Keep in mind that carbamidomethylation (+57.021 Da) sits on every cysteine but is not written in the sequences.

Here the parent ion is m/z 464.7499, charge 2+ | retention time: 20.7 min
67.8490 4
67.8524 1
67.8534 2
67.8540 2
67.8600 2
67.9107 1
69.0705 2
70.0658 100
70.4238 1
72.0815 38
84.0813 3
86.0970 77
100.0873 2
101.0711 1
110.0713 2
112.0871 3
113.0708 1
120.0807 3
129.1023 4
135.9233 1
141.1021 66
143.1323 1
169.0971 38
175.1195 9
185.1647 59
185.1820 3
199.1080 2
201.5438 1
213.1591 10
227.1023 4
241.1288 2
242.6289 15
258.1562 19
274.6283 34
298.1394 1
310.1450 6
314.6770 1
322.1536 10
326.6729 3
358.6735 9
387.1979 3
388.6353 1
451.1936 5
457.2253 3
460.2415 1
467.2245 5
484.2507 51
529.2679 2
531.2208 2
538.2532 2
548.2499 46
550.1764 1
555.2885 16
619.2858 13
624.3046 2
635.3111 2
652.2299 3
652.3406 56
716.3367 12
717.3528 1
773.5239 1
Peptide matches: {"VIPAPEM(+15.99)R": "very strong"}
Modifications: oxidation on M7
Molecular formula: C40H69N11O12S
Precursor error: +0.5 ppm
Explained intensity: 91%
Bonds covered: 6 of 7
Protein: Insulin-like growth factor-binding protein 5 (Igfbp5, P24594)
Peak labels:
67.8490 4 none
67.8524 1 none
67.8534 2 none
67.8540 2 none
67.8600 2 none
67.9107 1 none
69.0705 2 none
70.0658 100 Imm-P
70.4238 1 none
72.0815 38 Imm-V
84.0813 3 none
86.0970 77 Imm-L/I
100.0873 2 none
101.0711 1 none
110.0713 2 none
112.0871 3 Imm-R-NH3
113.0708 1 none
120.0807 3 none
129.1023 4 none
135.9233 1 none
141.1021 66 internal-PA-CO
143.1323 1 none
169.0971 38 internal-PA
175.1195 9 y1
185.1647 59 a2
185.1820 3 none
199.1080 2 internal-PE-CO
201.5438 1 none
213.1591 10 b2
227.1023 4 internal-PE
241.1288 2 none
242.6289 15 y4-CH4SO(2+)
258.1562 19 y2-CH4SO
274.6283 34 y4(2+)
298.1394 1 internal-APE
310.1450 6 y5(2+)
314.6770 1 none
322.1536 10 y2
326.6729 3 y6-CH4SO(2+)
358.6735 9 y6(2+)
387.1979 3 y3-CH4SO
388.6353 1 none
451.1936 5 y3
457.2253 3 none
460.2415 1 none
467.2245 5 none
484.2507 51 y4-CH4SO
529.2679 2 none
531.2208 2 y4-NH3
538.2532 2 none
548.2499 46 y4
550.1764 1 none
555.2885 16 y5-CH4SO
619.2858 13 y5
624.3046 2 none
635.3111 2 none
652.2299 3 none
652.3406 56 y6-CH4SO
716.3367 12 y6
717.3528 1 none
773.5239 1 none

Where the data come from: Organism: Rattus rattus. Sample conditions: material: limb bone; extract: acid-insoluble guanidine hydrochloride extract. Protease used: trypsin. Acquisition was done on Q Exactive HF.